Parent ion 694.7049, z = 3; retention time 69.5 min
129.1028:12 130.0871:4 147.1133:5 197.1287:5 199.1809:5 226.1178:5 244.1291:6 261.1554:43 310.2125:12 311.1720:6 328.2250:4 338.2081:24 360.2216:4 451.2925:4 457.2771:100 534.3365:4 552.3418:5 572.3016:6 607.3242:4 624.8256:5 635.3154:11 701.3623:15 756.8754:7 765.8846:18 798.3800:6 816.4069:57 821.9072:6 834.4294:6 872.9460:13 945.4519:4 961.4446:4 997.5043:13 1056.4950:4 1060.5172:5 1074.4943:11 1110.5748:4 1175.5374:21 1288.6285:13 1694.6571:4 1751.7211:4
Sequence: [-17.0265]-QLLLTEGPHLYYVDPVNK
Confidence in the match: firm, 99%
Modifications: cyclisation to pyroglutamate on the N-terminus; Chemical formula: C98H148N22O28; Monoisotopic mass: 2081.0833 Da; Observed mass: 2081.093 Da; Residues whose order the peaks leave open: Q1-L3, G7-H9, Y12-V13
Matched peaks: y1-H2O at 129.1028; y1-NH3 at 130.0871; y1 at 147.1133; a2 at 197.1287; y2-NH3 at 244.1291; y2 at 261.1554; a3 at 310.2125; internal PVN at 311.1720; internal LLT at 328.2250; b3 at 338.2081; y3 at 360.2216; b4 at 451.2925; y4 at 457.2771; b5-H2O at 534.3365; b5 at 552.3418; y5 at 572.3016; b11++ at 624.8256; y12++ at 701.3623; y13-H2O++ at 756.8754; y13++ at 765.8846; y14++ at 816.4069; y7 at 834.4294; y15++ at 872.9460; y8 at 997.5043; y9 at 1110.5748

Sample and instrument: Sample source (organism): Homo sapiens. Digestion: trypsin. Method used for fragmentation: HCD.